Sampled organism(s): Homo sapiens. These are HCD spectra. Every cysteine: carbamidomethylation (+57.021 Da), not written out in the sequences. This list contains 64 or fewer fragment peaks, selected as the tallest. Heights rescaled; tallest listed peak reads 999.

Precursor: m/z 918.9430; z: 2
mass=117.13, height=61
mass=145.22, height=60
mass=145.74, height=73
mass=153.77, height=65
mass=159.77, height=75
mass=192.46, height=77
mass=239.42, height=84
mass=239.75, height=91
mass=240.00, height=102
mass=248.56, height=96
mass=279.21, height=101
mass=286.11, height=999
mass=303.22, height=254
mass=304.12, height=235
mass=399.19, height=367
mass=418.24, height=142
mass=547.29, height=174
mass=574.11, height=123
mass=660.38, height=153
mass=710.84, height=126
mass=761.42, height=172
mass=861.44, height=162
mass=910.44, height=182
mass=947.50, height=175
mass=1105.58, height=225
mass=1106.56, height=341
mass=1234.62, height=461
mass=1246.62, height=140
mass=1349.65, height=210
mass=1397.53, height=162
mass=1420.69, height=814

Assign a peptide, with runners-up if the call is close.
{"DSTIADEGTWTLEDRK": "99%"}

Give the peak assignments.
[(286.11, "b3-H2O"), (303.22, "y2"), (304.12, "b3"), (399.19, "b4-H2O"), (418.24, "y3"), (547.29, "y4"), (660.38, "y5"), (710.84, "y12^2"), (761.42, "y6"), (861.44, "y15^2"), (910.44, "p-NH3^2"), (947.50, "y7"), (1105.58, "y9"), (1234.62, "y10"), (1349.65, "y11"), (1420.69, "y12")]

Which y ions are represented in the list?
y2, y3, y4, y5, y6, y7, y9, y10, y11, y12 and y15.

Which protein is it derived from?
NudC domain-containing protein 2 (NUDCD2, Q8WVJ2), residues 68 to 83.

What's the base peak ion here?
m/z 286.11 = b3-H2O; the first 3 residues (DST), charge 1+ after loss of water.